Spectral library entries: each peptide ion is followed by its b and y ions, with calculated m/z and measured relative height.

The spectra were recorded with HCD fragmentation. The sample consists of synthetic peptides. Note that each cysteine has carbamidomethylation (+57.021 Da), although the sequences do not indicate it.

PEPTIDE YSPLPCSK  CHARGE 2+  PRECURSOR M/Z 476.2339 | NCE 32
234.145 3 y2
246.118 1 y4^2
251.103 11 b2
351.186 24 y6^2
394.175 4 y3
394.702 2 y7^2
491.228 100 y4
604.312 9 y5
701.365 27 y6
788.397 5 y7

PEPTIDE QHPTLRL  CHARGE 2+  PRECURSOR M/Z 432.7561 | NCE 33
266.125 4 b2
288.203 2 y2
300.197 4 y5^2
367.209 4 b6^2
368.727 3 y6^2
401.287 2 y3
502.335 6 y4
599.388 100 y5

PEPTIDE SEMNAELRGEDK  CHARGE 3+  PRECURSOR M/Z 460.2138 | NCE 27
147.113 4 y1
217.082 25 b2
262.140 7 y2
359.198 4 y6^2
423.719 3 y7^2
448.204 2 y4
459.238 10 y8^2
516.259 31 y9^2
581.780 100 y10^2
604.305 1 y5
646.301 7 y11^2
717.389 3 y6
846.432 4 y7
917.469 5 y8
1031.512 3 y9

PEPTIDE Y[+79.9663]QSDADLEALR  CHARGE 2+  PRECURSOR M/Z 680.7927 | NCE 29
175.119 11 y1
288.203 5 y2
359.240 14 y3
372.096 32 b2
459.128 2 b3
488.283 14 y4
601.367 16 y5
716.394 20 y6
787.431 21 y7
902.458 27 y8
989.490 100 y9

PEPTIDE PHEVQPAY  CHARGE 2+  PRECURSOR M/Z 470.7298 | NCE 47
182.081 16 y1
232.119 1 b4^2
235.119 100 b2
253.118 3 y2
296.148 2 b5^2
350.171 2 y3
364.162 42 b3
463.230 27 b4
591.289 14 b5

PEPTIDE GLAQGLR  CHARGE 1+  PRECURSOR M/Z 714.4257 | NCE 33
171.113 32 b2
175.119 100 y1
242.150 25 b3
345.224 13 y3
370.208 25 b4
427.230 12 b5
544.320 9 y5

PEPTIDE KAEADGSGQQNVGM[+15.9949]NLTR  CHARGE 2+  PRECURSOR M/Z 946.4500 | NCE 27
175.119 20 y1
276.167 20 y2
329.182 20 b3
400.219 20 b4
503.294 10 y4
515.246 100 b5
659.299 10 b7
707.350 60 y6
806.419 20 y7
844.380 20 b9
882.402 20 y17^2
920.462 30 y8
972.438 20 b10
1048.520 20 y9
1086.481 10 b11
1185.549 30 b12
1233.600 20 y11
1377.654 70 y13
1492.681 10 y14
1563.718 10 y15

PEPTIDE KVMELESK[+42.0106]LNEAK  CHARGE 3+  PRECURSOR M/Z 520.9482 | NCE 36
147.113 21 y1
218.150 45 y2
228.171 4 b2
287.663 1 y5^2
347.193 15 y3
359.211 9 b3
372.716 7 y6^2
416.232 5 y7^2
461.235 69 y4
488.254 28 b4
574.320 100 y5
601.338 38 b5
667.337 2 y11^2
730.380 18 b6
744.425 25 y6
817.412 11 b7
831.457 51 y7
960.500 7 y8
987.518 6 b8
1100.602 1 b9